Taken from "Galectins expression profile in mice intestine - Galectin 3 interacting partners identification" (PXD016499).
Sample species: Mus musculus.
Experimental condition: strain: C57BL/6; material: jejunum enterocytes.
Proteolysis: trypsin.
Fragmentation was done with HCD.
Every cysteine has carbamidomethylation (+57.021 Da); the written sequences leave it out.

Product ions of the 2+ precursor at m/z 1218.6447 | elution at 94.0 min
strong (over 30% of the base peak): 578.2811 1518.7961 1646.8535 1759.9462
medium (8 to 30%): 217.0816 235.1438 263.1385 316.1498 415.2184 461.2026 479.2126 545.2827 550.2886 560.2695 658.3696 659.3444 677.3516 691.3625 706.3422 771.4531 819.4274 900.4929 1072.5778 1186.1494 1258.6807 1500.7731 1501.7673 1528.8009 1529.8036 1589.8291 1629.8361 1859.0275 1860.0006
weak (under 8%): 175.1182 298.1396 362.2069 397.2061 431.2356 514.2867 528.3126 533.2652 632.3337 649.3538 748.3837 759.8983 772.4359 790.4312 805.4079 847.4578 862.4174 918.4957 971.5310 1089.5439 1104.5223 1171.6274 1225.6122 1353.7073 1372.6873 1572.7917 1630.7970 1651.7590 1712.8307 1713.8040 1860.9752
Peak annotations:
  217.08 SE internal
  235.14 a2
  263.14 b2
  298.14 VSE-H2O internal
  316.15 VSE internal
  415.22 VSEV internal
  431.24 y3
  461.20 b4-H2O
  479.21 b4
  545.28 y4
  550.29 a5
  560.27 b5-H2O
  578.28 b5
  649.35 a6
  658.37 y5
  659.34 b6-H2O
  677.35 b6
  759.90 y13(2+)
  771.45 y6
  790.43 b7
  847.46 b8
  900.49 y7
  918.50 b9
  971.53 y8
  1072.58 y9
  1258.68 y11
  1500.77 y13-H2O
  1501.77 y13-NH3
  1518.80 y13
  1572.79 y14-NH3
  1589.83 y14
  1629.84 y15-NH3
  1646.85 y15
  1759.95 y16
  1859.03 y17
Call: YVSEVVIGAPYSVTAELLNHFK, 0.99
Molecular formula: C114H174N26O33
Theoretical neutral mass: 2435.2737 Da
Mass error: +0.5 ppm
Matched intensity: 75%
Bonds covered: 15 of 21
Precursor neutral mass: 2435.275 Da
Order taken from the database: Y1-V2, S3-E4, P10-Y11, S12-V13, H20-K22